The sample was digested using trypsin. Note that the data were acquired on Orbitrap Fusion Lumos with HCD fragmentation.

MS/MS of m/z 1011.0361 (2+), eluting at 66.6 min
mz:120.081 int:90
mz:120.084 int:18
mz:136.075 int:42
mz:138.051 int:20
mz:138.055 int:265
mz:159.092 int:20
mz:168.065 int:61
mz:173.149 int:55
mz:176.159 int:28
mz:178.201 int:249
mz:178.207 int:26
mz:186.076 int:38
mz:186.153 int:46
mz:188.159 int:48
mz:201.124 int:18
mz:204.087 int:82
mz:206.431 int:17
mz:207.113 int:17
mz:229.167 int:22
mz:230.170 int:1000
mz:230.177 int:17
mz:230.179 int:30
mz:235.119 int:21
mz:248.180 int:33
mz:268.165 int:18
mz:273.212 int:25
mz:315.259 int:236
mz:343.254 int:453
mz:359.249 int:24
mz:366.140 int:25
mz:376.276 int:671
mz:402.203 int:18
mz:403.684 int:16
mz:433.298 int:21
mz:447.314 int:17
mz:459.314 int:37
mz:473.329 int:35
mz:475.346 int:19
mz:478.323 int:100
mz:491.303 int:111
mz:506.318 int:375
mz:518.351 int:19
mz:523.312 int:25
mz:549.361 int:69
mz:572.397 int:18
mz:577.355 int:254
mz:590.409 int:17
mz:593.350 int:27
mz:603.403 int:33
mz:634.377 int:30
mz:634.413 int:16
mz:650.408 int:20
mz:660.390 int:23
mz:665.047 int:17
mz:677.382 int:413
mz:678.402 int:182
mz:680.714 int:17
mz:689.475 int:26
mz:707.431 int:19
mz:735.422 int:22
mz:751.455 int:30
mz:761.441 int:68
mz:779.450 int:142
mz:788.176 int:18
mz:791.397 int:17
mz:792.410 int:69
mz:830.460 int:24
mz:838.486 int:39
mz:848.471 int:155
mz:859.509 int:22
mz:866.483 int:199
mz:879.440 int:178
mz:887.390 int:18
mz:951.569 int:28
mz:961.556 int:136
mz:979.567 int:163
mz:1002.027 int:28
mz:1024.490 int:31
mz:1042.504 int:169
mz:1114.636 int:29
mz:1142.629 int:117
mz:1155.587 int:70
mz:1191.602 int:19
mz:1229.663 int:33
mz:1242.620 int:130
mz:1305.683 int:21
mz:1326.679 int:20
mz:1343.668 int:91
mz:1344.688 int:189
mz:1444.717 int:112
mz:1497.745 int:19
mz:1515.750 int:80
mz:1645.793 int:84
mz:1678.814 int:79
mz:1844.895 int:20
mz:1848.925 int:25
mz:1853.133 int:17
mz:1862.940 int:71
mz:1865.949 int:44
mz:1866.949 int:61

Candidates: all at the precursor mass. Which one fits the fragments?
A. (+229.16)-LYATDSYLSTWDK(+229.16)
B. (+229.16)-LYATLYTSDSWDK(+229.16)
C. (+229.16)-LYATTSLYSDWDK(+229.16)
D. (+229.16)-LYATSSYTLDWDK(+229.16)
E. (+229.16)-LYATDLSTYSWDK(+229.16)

C, i.e. (+229.16)-LYATTSLYSDWDK(+229.16). b and y ions with a match: 13 for A, 15 for B, 23 for C, 15 for D and 13 for E.

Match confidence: 99%
Assigned peaks:
y1: 376.276
y2: 491.303
y3: 677.382
y4: 792.410
y5: 879.440
y6: 1042.504
y7: 1155.587
y8: 1242.620
y9: 1343.668
y10: 1444.717
y11: 1515.750
y12: 1678.814
b1: 343.254
b2: 506.318
b3: 577.355
b4: 678.402
b5: 779.450
b6: 866.483
b7: 979.567
b8: 1142.629
b9: 1229.663
b10: 1344.688
b12: 1645.793
y1-NH3: 359.249
y6-H2O: 1024.490
y11-H2O: 1497.745
b4-H2O: 660.390
b5-H2O: 761.441
b6-H2O: 848.471
b7-H2O: 961.556
b10-H2O: 1326.679
a1: 315.259
a2: 478.323
a3: 549.361
a4: 650.408
a5: 751.455
a6: 838.486
a7: 951.569
a8: 1114.636
p-H2O^2: 1002.027
int(SL): 201.124
immonium Y: 136.075
immonium W: 159.092
tag ion: 230.170